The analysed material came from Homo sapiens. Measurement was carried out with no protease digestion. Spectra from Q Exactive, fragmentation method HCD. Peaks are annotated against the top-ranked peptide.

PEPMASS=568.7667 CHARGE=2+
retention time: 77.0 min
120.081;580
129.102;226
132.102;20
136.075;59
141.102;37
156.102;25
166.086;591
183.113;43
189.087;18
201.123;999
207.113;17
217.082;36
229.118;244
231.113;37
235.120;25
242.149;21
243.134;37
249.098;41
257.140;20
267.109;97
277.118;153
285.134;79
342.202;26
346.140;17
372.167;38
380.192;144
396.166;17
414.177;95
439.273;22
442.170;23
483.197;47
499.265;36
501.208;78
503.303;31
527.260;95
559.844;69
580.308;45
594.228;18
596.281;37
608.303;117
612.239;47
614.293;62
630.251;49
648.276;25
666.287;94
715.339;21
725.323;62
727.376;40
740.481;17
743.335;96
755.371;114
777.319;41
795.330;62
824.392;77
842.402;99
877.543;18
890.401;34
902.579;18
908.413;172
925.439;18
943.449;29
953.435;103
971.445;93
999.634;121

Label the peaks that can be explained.
imm(F) (120.081), y1 (166.086), a2 (257.140), y2-H2O (277.118), b2 (285.134), internal LLD (342.202), b3 (372.167), b4-H2O (483.197), b4 (501.208), b5-H2O (596.281), b5 (614.293), b6 (727.376), b7-H2O (824.392), b7 (842.402), a8 (943.449), b8-H2O (953.435), b8 (971.445)

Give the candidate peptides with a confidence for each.
HFSELLDEF
Probability correct: 99%

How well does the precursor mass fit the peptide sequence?
That is an error of +0.2 ppm, since the calculated m/z is 568.7666.